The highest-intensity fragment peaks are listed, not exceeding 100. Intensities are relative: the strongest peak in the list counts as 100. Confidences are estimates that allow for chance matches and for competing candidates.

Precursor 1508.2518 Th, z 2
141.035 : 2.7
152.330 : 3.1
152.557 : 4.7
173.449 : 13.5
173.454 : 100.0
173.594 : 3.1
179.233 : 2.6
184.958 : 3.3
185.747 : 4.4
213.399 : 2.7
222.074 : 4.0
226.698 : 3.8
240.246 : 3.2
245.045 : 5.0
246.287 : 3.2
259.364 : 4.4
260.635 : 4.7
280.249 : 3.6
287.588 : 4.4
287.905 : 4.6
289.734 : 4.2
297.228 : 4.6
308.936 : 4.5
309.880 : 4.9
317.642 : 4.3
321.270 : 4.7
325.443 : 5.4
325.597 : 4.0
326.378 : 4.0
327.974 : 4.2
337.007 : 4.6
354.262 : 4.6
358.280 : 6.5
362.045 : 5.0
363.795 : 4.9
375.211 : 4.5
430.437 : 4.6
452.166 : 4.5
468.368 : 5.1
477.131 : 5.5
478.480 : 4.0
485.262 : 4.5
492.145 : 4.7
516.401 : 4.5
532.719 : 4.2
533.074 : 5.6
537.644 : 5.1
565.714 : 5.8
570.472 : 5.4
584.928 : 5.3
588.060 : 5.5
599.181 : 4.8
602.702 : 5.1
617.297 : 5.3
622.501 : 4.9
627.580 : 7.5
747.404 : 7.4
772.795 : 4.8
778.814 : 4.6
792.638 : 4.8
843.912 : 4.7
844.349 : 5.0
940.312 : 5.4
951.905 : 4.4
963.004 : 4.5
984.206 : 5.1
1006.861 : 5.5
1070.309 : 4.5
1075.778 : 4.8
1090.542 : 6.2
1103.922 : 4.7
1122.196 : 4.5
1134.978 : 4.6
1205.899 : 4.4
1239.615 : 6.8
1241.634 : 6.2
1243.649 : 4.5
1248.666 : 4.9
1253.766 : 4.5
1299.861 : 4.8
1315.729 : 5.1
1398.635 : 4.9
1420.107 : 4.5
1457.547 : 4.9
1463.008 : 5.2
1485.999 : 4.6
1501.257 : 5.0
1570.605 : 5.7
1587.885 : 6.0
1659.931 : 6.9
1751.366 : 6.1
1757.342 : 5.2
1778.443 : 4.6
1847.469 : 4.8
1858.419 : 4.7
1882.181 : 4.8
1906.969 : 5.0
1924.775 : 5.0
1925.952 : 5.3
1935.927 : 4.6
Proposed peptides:
  GILDGKYDDLPEAAFYMVGTIEEVIEK [60%]
Measured neutral mass: 3014.489 Da
Peak assignments: b7 (747.404), b10 (1090.542), y17 (1925.952)

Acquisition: The study's record names Sulfurospirillum multivorans and Sulfurospirillum cavolei NBRC 109482. Recorded for this sample: material: cells; extract: crude extract, short SDS gel cleanup. The peptides result from digestion with trypsin. Acquisition: HCD on Orbitrap Fusion.